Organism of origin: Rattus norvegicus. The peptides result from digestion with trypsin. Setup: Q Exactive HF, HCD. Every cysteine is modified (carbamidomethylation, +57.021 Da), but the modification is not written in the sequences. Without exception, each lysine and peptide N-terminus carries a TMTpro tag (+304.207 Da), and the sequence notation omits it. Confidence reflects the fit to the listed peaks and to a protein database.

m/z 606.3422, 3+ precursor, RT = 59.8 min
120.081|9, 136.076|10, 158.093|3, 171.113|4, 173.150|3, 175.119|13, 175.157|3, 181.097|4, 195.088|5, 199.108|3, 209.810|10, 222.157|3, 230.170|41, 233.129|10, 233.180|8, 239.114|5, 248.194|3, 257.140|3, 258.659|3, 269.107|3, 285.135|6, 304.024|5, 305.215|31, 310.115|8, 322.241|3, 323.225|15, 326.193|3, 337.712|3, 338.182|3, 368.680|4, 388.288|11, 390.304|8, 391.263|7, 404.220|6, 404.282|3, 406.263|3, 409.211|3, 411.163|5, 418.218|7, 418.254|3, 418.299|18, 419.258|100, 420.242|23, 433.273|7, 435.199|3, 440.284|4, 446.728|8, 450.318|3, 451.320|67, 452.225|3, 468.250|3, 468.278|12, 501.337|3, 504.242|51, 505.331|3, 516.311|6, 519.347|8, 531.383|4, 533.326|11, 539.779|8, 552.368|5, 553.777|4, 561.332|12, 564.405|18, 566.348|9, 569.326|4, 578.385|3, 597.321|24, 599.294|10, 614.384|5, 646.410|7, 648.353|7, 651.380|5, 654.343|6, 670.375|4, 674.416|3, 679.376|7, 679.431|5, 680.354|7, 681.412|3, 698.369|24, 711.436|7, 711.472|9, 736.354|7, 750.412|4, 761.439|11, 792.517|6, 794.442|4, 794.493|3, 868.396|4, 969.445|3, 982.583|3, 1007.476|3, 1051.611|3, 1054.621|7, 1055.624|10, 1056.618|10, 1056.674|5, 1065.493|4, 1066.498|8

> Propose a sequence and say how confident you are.
YETHGDVFIK - 0.99

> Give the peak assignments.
[(120.08, "imm. F"), (136.08, "imm. Y"), (305.22, "intact tag"), (310.12, "internal HGD"), (409.21, "b4-H2O 2+"), (411.16, "internal THGD"), (418.22, "b4 2+"), (440.28, "a1"), (446.73, "b5 2+"), (451.32, "y1"), (468.28, "b1"), (504.24, "b6 2+"), (553.78, "b7 2+"), (564.41, "y2"), (569.33, "a2"), (597.32, "b2"), (670.38, "a3"), (680.35, "b3-H2O"), (698.37, "b3"), (711.47, "y3"), (982.58, "y6"), (1007.48, "b6")]

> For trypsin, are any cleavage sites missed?
Count: 0.

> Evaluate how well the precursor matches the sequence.
Theory gives m/z 606.3412; the error is then +1.7 ppm.